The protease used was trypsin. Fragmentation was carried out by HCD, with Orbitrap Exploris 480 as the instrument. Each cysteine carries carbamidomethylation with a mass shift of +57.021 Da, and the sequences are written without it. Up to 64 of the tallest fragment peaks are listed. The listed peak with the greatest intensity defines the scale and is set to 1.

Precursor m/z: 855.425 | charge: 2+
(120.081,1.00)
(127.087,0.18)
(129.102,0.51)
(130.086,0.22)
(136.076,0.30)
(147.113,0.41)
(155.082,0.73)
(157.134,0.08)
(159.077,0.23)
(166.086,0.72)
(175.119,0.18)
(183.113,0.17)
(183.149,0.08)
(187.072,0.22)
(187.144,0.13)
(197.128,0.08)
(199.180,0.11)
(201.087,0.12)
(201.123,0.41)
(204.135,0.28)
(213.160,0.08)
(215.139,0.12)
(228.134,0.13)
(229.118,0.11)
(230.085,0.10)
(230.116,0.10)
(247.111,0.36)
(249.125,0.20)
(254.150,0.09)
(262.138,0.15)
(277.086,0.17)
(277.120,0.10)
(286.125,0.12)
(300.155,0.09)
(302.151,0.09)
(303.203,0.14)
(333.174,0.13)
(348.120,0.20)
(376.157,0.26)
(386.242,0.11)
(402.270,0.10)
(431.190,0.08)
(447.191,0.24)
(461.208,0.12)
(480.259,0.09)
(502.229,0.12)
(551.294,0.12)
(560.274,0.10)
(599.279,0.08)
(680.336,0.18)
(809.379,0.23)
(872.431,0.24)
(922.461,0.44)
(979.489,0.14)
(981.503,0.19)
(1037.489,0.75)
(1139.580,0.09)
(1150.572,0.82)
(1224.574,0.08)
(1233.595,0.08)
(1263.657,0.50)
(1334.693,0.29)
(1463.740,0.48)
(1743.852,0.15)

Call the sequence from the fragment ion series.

Charge 2+ and m/z 855.425 put the neutral mass of the precursor at 1708.835 Da.

y series, read from the C-terminus, beginning at water plus a proton (19.018):
y1 175.119: +156.101 = R
y? 551.294: +376.175 = a gap, not read here
y? 680.336: +129.042 = E
y? 809.379: +129.043 = E
y? 922.461: +113.082 = L/I
y? 1037.489: +115.028 = D
y? 1150.572: +113.083 = L/I
y? 1263.657: +113.085 = L/I
y? 1334.693: +71.036 = A
y? 1463.740: +129.047 = E
Spacing between the final y ion and MH+: 246.10 = a gap that may be M(+15.99) + V (this step gives no order)

b-ion ladder, read starting at the N-terminus, from a single proton (1.007):
b2 247.111: +246.104 = a gap that may be M(+15.99) + V (this step gives no order)
b3 376.157: +129.046 = E
b4 447.191: +71.034 = A
b5 560.274: +113.083 = L/I

From these steps alone: [246.104]EALLDLEE[376.175]R. Each L may be isoleucine.

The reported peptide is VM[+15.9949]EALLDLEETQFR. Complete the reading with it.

246.104: VM[+15.9949], 246.104 by calculation
376.175: TQF, 376.175 by calculation
Whole peptide: calculated 1708.834 Da, measured 1708.835.

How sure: confident, 99%
Fragment assignments:
* 175.12 = y1
* 551.29 = y4
* 680.34 = y5
* 809.38 = y6
* 922.46 = y7
* 1037.49 = y8
* 1150.57 = y9
* 1263.66 = y10
* 1334.69 = y11
* 1463.74 = y12
* 247.11 = b2
* 376.16 = b3
* 447.19 = b4
* 560.27 = b5
* 183.11 = b2-CH4SO
* 201.09 = EA internal
* 201.12 = LD-CO internal
* 229.12 = LD internal
* 277.09 = M[+15.9949]E internal
* 348.12 = M[+15.9949]EA internal
* 461.21 = M[+15.9949]EAL internal
* 120.08 = immonium F